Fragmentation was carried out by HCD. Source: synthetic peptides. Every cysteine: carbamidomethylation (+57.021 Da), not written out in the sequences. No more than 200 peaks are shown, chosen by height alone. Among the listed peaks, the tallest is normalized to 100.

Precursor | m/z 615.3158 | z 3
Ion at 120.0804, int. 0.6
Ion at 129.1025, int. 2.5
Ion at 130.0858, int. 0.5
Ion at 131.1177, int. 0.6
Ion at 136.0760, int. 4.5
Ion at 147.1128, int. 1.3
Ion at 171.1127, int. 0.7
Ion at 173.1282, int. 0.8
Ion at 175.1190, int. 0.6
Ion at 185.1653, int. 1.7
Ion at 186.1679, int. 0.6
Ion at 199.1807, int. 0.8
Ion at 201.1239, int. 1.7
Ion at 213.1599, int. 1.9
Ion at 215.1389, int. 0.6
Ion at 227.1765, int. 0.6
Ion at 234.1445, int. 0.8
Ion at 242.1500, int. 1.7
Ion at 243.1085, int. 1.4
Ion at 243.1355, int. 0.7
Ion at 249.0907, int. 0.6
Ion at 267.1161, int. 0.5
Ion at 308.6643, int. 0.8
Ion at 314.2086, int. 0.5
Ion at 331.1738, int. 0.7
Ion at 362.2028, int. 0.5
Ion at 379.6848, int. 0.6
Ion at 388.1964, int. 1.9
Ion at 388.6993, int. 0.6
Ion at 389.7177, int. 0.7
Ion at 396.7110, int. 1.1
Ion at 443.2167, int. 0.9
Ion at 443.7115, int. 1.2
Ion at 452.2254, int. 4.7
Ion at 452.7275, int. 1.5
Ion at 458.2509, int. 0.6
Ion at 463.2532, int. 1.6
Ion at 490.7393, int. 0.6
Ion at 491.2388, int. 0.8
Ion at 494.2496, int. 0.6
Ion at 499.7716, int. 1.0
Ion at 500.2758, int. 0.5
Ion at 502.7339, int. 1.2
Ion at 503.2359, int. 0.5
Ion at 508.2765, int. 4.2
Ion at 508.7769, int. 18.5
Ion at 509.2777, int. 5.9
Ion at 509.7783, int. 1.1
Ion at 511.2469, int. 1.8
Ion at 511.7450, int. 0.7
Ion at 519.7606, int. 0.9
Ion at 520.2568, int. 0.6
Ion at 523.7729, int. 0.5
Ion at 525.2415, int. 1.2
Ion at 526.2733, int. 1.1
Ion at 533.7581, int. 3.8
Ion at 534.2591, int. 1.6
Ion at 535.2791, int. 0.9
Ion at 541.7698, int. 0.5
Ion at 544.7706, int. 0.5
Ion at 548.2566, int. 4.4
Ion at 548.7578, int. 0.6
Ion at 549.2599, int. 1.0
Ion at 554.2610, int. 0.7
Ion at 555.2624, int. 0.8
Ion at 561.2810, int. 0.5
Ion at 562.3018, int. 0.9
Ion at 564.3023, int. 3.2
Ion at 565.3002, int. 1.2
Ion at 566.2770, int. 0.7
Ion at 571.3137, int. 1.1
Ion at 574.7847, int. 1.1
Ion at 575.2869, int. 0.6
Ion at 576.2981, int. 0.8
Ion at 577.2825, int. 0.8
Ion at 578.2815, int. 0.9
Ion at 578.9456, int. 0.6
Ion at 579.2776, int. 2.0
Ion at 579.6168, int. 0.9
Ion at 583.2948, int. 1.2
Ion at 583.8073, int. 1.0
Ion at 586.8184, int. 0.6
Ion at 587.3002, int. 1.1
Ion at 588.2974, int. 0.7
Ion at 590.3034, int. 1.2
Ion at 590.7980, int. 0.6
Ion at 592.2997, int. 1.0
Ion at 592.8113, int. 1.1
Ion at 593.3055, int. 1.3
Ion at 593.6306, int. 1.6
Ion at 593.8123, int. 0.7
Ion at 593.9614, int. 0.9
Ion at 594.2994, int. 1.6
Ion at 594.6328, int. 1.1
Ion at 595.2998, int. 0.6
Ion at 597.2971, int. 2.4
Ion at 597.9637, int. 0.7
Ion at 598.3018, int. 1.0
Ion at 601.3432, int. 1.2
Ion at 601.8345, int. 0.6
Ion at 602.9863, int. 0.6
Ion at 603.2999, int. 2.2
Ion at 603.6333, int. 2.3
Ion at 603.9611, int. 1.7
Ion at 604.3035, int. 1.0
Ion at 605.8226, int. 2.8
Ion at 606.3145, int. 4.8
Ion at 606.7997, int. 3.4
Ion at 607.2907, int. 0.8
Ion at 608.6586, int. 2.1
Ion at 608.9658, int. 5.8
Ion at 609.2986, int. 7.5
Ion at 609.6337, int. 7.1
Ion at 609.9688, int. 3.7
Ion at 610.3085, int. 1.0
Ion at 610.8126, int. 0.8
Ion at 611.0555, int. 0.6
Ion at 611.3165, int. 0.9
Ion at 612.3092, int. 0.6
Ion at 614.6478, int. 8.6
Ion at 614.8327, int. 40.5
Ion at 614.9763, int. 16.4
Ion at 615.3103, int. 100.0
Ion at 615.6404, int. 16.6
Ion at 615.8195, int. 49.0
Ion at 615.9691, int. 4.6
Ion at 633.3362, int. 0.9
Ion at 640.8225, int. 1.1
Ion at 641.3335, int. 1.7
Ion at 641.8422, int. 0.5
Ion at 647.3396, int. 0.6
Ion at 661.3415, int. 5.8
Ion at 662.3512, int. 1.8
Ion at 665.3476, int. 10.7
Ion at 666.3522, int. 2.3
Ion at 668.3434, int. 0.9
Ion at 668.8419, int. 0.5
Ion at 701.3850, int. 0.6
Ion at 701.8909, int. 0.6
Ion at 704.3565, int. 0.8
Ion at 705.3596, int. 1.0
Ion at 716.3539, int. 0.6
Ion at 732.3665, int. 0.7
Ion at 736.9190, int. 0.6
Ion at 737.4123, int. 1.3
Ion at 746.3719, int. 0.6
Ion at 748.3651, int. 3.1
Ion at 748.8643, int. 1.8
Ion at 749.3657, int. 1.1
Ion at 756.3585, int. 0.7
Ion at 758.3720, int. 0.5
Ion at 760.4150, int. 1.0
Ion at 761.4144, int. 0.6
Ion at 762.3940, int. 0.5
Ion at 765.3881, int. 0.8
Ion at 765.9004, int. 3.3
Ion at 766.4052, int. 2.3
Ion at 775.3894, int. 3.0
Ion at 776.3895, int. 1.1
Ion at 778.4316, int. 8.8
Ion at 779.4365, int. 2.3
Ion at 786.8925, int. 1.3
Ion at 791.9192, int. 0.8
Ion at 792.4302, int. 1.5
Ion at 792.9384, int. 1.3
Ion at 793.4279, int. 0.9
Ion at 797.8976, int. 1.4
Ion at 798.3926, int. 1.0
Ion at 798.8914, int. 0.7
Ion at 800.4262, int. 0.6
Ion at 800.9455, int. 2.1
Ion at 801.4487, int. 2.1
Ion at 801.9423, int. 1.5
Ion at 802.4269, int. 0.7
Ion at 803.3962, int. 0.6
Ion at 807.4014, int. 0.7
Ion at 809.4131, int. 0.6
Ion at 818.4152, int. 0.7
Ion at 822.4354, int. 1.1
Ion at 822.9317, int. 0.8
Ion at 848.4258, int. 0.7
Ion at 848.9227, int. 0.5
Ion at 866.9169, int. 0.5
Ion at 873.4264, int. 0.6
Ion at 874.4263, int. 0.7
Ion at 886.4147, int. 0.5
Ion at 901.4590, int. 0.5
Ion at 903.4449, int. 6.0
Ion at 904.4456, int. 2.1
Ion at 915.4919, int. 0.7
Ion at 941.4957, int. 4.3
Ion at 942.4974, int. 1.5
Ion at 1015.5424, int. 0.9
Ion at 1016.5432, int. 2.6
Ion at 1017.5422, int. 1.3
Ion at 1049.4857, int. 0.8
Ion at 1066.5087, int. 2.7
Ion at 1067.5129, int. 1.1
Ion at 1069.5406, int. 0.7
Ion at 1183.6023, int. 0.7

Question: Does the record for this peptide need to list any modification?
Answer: No.

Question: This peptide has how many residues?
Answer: Number of residues: 16.

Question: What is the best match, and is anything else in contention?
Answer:
  RGYNGLNQYLTTTQSK [0.99]

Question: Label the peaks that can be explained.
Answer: 665.35 (y6); 778.43 (y7); 903.44 (b8); 661.34 (b6); 452.23 (b8++); 136.08 (imm(Y)); 548.26 (b5); 941.50 (y8); 533.76 (b9++); 564.30 (y5); 775.39 (b7); 1066.51 (b9); 129.10 (y1-H2O); 779.44 (y7 isotope); 666.35 (y6 isotope); 904.45 (b8 isotope); 388.20 (b7++); 463.25 (y4); 534.26 (b9++ isotope); 942.50 (y8 isotope); 452.73 (b8++ isotope); 243.11 (int. NQ); 147.11 (y1); 590.30 (b10++); 565.30 (y5 isotope); 443.71 (b8-NH3++); 525.24 (b9-NH3++); 583.29 (y10-H2O++); 640.82 (b11++); 776.39 (b7 isotope); 526.27 (y9-H2O++); 1067.51 (b9 isotope); 549.26 (b5 isotope); 592.30 (y10++); 760.42 (y7-H2O); 535.28 (y9++); 668.34 (y12-H2O++); 443.22 (b8-H2O++); 234.14 (y2); 491.24 (b4); 1049.49 (b9-NH3); 1069.54 (y9); 807.40 (y14-NH3++); 389.72 (y7++); 331.17 (b6++); 171.11 (int. GL); 1183.60 (y10); 379.68 (b7-NH3++); 388.70 (b7++ isotope); 215.14 (int. LT); 761.41 (y7-H2O isotope); 647.34 (y6-H2O); 362.20 (y3); 886.41 (b8-NH3); 758.37 (b7-NH3); 668.84 (y12-H2O++ isotope); 130.09 (y1-NH3)

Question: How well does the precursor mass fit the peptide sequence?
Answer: m/z calculated: 615.3148. Resulting error: +1.7 ppm.

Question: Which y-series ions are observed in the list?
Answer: y1, y2, y3, y4, y5, y6, y7, y8, y9 and y10.

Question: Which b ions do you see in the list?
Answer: b4, b5, b6, b7, b8, b9, b10 and b11.